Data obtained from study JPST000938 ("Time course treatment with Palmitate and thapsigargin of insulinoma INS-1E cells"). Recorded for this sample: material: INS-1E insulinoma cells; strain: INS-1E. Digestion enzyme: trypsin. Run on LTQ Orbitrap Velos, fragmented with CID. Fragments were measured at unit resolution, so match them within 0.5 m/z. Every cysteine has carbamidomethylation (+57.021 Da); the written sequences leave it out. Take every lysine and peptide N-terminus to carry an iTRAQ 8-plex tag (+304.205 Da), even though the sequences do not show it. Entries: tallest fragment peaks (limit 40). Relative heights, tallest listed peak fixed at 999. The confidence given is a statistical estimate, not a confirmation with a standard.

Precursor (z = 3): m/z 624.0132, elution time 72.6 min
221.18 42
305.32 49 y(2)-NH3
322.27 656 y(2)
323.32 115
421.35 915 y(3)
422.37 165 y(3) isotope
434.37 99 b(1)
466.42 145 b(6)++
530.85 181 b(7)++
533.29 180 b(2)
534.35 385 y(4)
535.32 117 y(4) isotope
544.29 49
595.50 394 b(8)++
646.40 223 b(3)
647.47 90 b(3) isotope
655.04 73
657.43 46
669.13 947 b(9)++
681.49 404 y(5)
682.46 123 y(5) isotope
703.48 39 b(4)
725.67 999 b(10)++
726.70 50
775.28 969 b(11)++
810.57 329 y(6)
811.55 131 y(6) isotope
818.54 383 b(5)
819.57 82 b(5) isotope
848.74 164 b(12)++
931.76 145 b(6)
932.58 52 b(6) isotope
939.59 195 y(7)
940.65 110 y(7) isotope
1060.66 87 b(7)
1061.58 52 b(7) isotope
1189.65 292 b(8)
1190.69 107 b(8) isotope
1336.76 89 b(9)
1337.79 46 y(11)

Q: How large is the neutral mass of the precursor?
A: 1869.018 Da [(m/z − 1.00728) × 3].

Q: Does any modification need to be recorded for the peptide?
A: No, none.

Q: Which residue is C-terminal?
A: R = arginine.

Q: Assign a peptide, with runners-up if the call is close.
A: EVLGDLEEFLVFR (prob. 0.99)